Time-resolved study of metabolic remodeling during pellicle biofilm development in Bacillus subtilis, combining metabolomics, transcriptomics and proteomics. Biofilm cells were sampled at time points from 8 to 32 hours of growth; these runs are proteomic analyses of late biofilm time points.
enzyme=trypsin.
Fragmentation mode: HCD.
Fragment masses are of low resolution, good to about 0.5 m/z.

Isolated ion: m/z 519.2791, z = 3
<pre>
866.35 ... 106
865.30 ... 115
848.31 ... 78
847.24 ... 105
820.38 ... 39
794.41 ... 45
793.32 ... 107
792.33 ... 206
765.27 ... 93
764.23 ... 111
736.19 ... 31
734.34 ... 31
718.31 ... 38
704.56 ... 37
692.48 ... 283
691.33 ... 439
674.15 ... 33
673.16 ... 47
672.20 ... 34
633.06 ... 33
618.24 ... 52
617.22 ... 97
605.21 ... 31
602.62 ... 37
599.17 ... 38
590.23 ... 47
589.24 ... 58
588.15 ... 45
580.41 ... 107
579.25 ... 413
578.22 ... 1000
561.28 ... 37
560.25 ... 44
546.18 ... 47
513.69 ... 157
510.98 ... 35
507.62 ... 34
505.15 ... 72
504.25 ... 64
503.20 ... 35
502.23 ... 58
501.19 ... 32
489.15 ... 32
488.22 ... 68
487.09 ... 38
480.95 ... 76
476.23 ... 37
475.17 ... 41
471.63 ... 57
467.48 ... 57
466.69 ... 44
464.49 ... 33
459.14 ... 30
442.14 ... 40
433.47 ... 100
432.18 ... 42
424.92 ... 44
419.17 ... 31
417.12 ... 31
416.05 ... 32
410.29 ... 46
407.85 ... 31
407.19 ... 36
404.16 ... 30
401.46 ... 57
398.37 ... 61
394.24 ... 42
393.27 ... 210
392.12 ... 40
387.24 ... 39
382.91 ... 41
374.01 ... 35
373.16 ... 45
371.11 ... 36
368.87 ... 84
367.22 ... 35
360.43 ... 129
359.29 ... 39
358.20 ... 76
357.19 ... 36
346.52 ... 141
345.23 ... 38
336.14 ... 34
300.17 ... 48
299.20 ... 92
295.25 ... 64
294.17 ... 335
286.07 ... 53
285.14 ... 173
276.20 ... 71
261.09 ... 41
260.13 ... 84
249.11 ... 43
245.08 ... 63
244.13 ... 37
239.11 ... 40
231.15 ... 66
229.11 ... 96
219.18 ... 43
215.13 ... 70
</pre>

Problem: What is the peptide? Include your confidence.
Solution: MKLDEFTIGQVFK
Confidence: very strong, 99%

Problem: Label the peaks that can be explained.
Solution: 260.13 [b2], 294.17 [y2], 346.52 [y6++], 373.16 [b3], 393.27 [y3], 394.24 [y3 13C], 433.47 [b7++], 488.22 [b4], 578.22 [y5], 579.25 [y5 13C], 617.22 [b5], 618.24 [b5 13C], 691.33 [y6], 764.23 [b6], 792.33 [y7], 793.32 [y7 13C], 847.24 [b7-H2O], 865.30 [b7]